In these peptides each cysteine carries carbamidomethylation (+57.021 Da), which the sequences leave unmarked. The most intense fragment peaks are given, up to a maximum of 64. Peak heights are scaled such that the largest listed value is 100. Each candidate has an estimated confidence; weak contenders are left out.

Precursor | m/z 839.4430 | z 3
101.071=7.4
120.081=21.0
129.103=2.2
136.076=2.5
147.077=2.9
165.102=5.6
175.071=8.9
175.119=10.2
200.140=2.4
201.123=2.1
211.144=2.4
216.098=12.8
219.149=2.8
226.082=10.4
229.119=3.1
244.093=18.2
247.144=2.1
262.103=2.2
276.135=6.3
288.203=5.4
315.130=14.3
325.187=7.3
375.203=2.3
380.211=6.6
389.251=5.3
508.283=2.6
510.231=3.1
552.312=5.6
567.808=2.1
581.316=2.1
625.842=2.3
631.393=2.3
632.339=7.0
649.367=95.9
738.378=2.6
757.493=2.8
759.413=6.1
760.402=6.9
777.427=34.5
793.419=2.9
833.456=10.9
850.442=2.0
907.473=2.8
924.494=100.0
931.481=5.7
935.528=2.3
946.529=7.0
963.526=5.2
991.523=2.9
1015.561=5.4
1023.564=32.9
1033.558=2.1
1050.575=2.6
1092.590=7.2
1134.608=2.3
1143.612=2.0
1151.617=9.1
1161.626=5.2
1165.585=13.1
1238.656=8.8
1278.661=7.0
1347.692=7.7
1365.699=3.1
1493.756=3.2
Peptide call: SSSAPLIHGLSDLSQVFQPYTLR, 99%
Calculated monoisotopic mass: 2515.3071 Da | Precursor error: +0.0 ppm | Bond coverage: 17 of 22 | Species: Homo sapiens
Marked peaks: y1 at 175.12; y2 at 288.20; y3 at 389.25; y4 at 552.31; y5 at 649.37; y5 2+ at 325.19; y6 at 777.43; y7 at 924.49; y8 at 1023.56; y9 at 1151.62; y10 at 1238.66; y19 2+ at 1092.59; b2 at 175.07; b3 at 262.10; b8 at 793.42; b9 at 850.44; b10 at 963.53; b12 at 1165.59; b13 at 1278.66; b14 at 1365.70; b15 at 1493.76; y5-NH3 at 632.34; y6-H2O at 759.41; y6-NH3 at 760.40; y6-H2O 2+ at 380.21; y7-NH3 at 907.47; b3-H2O at 244.09; b4-H2O at 315.13; b14-H2O at 1347.69; b15-H2O 2+ at 738.38; a2 at 147.08; a10 at 935.53; internal LS at 201.12; internal PL at 211.14; internal SQ at 216.10; internal VF-CO at 219.15; internal DL at 229.12; internal VF at 247.14; internal FQ at 276.14; internal QVF at 375.20; internal PLIHGL at 631.39; imm(Q) at 101.07; imm(F) at 120.08; imm(Y) at 136.08

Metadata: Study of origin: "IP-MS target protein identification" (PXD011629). Recorded for this sample: material: SDS-PAGE gel band of immunoprecipitate; treatment: immunoprecipitation with monoclonal antibody; extract: antibody pull-down, in-gel digest. The enzyme used for digestion was trypsin. The technique used to fragment the peptides was HCD.